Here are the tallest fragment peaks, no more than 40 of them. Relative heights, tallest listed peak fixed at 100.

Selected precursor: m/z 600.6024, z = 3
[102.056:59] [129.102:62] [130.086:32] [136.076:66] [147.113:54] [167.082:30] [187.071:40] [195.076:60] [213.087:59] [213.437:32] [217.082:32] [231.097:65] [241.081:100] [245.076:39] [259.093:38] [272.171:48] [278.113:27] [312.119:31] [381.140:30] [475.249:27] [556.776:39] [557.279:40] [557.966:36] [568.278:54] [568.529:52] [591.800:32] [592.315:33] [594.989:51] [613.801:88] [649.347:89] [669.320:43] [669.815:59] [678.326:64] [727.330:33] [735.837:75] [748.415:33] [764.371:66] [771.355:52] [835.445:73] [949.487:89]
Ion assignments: 147.113: y1 +K, 649.347: y5, 748.415: y6 +V, 835.445: y7 +S, 949.487: y8 +N, 475.249: y8++, 556.776: y9++ +Y, 613.801: y10++ +N, 678.326: y11++ +E, 735.837: y12++ +D, 771.355: y13++ +A, 259.093: b2 +EE, 129.102: y1-H2O, 130.086: y1-NH3, 669.320: y11-H2O++, 669.815: y11-NH3++, 727.330: y12-NH3++, 241.081: b2-H2O, 312.119: b3-H2O, 102.056: a1, 231.097: a2, 187.071: internal AD, 217.082: internal DE-CO, 245.076: internal DE, 278.113: internal NY, 136.076: imm. Y, 557.279: y9++ iso1
Putative IDs:
#1 EEADENYNSVNTRMK: 99%
PTMs: none; Molecular formula: C72H114N22O30S; Calculated monoisotopic mass: 1798.7792 Da; Cleavages seen: 10 of 14; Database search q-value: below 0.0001; Protein: Syntaxin-4 (Stx4, P70452); Observed mass: 1798.785 Da

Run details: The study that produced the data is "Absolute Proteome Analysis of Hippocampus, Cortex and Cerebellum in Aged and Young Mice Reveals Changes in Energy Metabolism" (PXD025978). Source organism: Mus musculus. Sample conditions: strain: C57BL/10J; extract: SDS lysate, MED FASP LysC and trypsin digest. The sample was digested using trypsin. The instrument was Q Exactive HF, and the fragmentation method was HCD.